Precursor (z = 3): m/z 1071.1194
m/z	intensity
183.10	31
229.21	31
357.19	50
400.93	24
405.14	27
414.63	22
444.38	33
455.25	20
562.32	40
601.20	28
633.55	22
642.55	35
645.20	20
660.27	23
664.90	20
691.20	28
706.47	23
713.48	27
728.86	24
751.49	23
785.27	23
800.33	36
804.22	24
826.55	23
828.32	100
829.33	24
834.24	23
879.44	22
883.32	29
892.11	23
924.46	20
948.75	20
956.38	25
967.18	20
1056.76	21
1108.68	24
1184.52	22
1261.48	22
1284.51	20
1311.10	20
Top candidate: [Gln->pyro-Glu]-QLAHEEHINNDGDNDDENS[Phospho]NNIESSPLK (uncertain); alternatively [Gln->pyro-Glu]-QLAHEEHINNDGDNDDENSNNIES[Phospho]SPLK (outside chance); alternatively [Gln->pyro-Glu]-QLAHEEHINNDGDNDDENSNNIESS[Phospho]PLK (outside chance)
Too few site-determining ions to place the modification firmly.
Protein match: DASH complex subunit ASK1 (ASK1, P35734) | Position in protein: 226-253 | Taxon: Saccharomyces cerevisiae
Fragment matches, assuming the first: 357.19: y_3 | 405.14: a_4 | 414.63: b_7(2+) | 444.38: y_4 | 562.32: b_5 | 601.20: b_16(3+) | 642.55: b_11(2+) | 660.27: y_6 | 691.20: b_6 | 706.47: y_12(2+) | 728.86: b_13(2+) | 800.33: a_7 | 828.32: b_7 | 829.33: b_7 iso1 | 834.24: b_15-H2O(2+) | 924.46: b_8-NH3 | 956.38: b_17-H2O(2+) | 1056.76: b_19-H3PO4(2+) | 1184.52: y_11-H3PO4 | 1261.48: y_22(2+) | 1284.51: b_11

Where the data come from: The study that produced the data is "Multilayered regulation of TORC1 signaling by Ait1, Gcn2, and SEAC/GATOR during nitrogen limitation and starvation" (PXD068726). The specimen is from Saccharomyces cerevisiae. Proteins were subjected to digestion with trypsin. Instrument used: Orbitrap Fusion Lumos. Fragment tolerance: 0.5 m/z.